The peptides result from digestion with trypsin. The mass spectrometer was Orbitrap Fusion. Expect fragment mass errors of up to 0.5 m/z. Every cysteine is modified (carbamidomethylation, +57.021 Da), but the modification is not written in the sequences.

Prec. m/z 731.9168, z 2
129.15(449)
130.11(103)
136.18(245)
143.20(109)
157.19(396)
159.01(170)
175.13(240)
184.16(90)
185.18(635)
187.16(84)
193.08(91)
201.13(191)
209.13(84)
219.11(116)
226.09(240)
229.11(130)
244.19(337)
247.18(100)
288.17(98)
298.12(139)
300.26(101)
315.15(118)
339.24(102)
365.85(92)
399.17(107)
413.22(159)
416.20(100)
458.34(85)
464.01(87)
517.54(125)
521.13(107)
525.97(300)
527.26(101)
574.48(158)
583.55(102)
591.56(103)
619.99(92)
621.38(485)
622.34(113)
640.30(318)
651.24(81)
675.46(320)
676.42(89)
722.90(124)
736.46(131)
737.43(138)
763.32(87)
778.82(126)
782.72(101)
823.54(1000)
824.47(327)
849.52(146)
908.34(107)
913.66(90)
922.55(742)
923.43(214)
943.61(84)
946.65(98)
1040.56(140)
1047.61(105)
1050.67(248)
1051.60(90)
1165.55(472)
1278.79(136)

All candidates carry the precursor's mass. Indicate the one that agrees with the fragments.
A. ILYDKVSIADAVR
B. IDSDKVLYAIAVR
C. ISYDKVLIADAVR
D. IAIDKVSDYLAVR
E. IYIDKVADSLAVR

D, peptide IAIDKVSDYLAVR. Matched b and y ion counts: 4 for A, 5 for B, 3 for C, 16 for D and 5 for E.

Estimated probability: 0.99
Assignments: {"175.13": "y1", "458.34": "y4", "621.38": "y5", "736.46": "y6", "823.54": "y7", "922.55": "y8", "1050.67": "y9", "525.97": "y9(2+)", "1165.55": "y10", "583.55": "y10(2+)", "1278.79": "y11", "675.46": "y12(2+)", "185.18": "b2", "298.12": "b3", "413.22": "b4", "157.19": "a2", "640.30": "b6 or y11(2+)", "722.90": "precursor-H2O(2+)", "136.18": "imm. Y", "824.47": "y7 isotope", "923.43": "y8 isotope", "1051.60": "y9 isotope"}